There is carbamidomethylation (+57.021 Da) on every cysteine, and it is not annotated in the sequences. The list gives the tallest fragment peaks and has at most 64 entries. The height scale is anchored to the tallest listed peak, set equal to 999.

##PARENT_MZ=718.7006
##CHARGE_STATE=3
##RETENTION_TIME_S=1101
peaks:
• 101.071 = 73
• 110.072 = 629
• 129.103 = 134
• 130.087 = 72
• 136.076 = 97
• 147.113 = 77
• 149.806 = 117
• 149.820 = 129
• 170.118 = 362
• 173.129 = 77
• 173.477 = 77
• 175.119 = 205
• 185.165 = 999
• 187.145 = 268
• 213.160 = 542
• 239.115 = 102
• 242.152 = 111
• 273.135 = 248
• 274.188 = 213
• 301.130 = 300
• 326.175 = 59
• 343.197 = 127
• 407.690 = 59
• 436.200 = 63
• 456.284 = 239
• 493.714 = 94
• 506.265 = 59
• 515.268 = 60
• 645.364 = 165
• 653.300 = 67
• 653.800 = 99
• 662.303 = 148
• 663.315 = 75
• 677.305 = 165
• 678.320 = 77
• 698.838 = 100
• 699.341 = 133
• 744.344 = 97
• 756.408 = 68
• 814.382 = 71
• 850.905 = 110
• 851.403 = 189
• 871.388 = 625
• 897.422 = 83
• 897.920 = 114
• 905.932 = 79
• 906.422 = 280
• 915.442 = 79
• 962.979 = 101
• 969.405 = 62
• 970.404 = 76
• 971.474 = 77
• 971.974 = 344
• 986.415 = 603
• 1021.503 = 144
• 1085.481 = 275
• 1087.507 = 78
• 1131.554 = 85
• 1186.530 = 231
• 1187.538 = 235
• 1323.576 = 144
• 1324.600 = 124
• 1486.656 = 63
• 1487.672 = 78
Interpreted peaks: -
Potential peptides: none found
Neutral mass: 2153.080 Da

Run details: Material from Mus musculus was analysed. The proteins had been digested by trypsin. Measured on Q Exactive Plus (HCD).